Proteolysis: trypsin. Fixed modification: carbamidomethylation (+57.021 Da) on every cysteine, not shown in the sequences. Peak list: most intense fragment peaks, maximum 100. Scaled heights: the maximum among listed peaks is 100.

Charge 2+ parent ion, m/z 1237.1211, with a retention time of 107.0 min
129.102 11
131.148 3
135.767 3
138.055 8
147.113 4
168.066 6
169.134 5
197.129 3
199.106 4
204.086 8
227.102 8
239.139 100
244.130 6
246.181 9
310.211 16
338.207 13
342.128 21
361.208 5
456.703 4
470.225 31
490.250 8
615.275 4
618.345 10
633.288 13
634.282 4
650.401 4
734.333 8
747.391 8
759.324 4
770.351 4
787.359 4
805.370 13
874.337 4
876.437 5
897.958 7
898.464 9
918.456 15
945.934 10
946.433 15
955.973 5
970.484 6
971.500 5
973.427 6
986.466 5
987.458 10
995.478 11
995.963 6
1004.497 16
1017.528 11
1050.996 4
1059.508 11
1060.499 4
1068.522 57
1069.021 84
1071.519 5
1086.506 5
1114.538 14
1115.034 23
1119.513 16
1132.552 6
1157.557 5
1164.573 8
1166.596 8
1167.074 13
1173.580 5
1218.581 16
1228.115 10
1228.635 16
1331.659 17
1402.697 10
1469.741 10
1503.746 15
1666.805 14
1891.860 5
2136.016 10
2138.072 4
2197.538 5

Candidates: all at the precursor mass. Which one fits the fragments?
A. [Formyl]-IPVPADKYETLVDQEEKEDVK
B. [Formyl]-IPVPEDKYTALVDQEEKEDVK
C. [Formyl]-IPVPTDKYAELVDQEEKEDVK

B, [Formyl]-IPVPEDKYTALVDQEEKEDVK. How many b and y ions does each candidate match? 18 for A, 24 for B and 18 for C.

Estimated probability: 85%
Peak assignments:
239.139  b2
1069.021  y18^2 M+1
1068.522  y18^2
470.225  internal PEDK
1115.034  b19^2 M+1
342.128  internal PED
1331.659  y11
1218.581  y10
1004.497  y8
1119.513  y9
310.211  a3
1503.746  y13
1114.538  b19^2
1666.805  y14
633.288  internal PEDKY
338.207  b3
1059.508  y18-H2O^2
129.102  y1-H2O
618.345  y5
1402.697  y12
1469.741  b13
2136.016  y18
987.458  y8-NH3
1228.115  precursor-H2O^2
246.181  y2
898.464  y15^2 M+1
490.250  y4
227.102  internal PE
734.333  internal PEDKYT
1166.596  y20^2
747.391  y6
897.958  y15^2
244.130  internal DK
970.484  b8
876.437  y7
986.466  y8-H2O
169.134  internal PV-CO
1071.519  b9
361.208  y3
1157.557  y20-H2O^2
199.106  internal PE-CO
147.113  y1
197.129  internal PV